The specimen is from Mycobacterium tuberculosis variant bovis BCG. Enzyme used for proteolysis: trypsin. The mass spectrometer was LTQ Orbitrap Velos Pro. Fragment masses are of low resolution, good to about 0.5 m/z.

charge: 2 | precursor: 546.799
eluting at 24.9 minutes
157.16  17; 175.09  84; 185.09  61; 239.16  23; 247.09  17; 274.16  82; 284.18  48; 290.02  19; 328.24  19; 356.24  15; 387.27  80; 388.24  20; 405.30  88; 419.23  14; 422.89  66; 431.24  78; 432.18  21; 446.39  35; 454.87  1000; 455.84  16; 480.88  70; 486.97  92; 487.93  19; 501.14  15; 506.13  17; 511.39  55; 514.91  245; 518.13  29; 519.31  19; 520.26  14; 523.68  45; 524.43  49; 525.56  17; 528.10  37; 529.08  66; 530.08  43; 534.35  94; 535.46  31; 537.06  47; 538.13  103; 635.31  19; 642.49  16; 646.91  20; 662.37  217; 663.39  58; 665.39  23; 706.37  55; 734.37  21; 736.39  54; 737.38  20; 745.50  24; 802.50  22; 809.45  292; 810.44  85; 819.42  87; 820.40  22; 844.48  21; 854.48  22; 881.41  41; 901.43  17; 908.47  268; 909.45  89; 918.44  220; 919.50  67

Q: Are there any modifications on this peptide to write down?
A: Yes, report oxidation on M4 and oxidation on M6.

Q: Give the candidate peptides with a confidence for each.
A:
1) AIVM[+15.9949]QM[+15.9949]LVR (confidence 99%)

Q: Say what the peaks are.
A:
175.09 y1+
185.09 b2+
274.16 y2+
284.18 b3+
387.27 y3+
388.24 y3+ 13C
405.30 y6++
431.24 b4+
432.18 b4+ 13C
454.87 y7++
511.39 y8++
534.35 y4+
535.46 y4+ 13C
538.13 p-H2O++
662.37 y5+
663.39 y5+ 13C
706.37 b6+
809.45 y6+
810.44 y6+ 13C
819.42 b7+
820.40 b7+ 13C
908.47 y7+
909.45 y7+ 13C
918.44 b8+
919.50 b8+ 13C